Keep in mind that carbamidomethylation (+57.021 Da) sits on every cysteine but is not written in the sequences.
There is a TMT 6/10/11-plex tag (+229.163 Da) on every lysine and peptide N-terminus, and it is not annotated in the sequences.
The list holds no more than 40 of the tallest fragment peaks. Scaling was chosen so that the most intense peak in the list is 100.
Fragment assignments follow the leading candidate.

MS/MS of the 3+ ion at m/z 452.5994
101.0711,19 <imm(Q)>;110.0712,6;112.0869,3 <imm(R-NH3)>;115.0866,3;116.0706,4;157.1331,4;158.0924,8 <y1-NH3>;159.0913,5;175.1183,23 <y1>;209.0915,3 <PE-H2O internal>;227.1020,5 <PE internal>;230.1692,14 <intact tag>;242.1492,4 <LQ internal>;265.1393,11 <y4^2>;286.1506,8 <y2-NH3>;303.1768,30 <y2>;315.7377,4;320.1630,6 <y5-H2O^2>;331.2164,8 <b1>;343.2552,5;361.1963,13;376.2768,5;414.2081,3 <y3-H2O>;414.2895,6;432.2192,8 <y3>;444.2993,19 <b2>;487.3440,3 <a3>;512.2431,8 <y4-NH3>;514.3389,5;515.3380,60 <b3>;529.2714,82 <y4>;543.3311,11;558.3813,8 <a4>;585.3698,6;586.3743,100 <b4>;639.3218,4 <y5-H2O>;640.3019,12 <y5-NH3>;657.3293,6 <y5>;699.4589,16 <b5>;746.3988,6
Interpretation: TLAALQPEQR
Probability: 99%
Modified residues: only the fixed ones; Formula: C56[13C]4H103N16[15N]O18; Monoisotopic mass: 1354.7772 Da; Mass error: -0.6 ppm; Backbone bonds with an ion: 9 of 9; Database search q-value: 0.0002; Protein match: Delta-1-pyrroline-5-carboxylate synthase (ALDH18A1, A0A8V0X9K4); Position in protein: 381-390; Organism: Gallus gallus; Neutral mass: 1354.776 Da; Order not shown by the fragments: none

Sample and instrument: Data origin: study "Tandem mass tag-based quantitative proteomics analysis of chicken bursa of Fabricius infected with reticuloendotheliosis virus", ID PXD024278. In terms of species, the sample is from Gallus gallus. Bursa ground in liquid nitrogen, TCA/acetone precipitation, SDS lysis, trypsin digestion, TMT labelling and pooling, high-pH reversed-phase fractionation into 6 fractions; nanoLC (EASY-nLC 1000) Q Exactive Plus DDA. Sample details: strain: specific-pathogen-free chicken; material: bursa of Fabricius; fraction: 5. The sample was digested using trypsin. Fragmentation by HCD; spectra measured on Q Exactive Plus.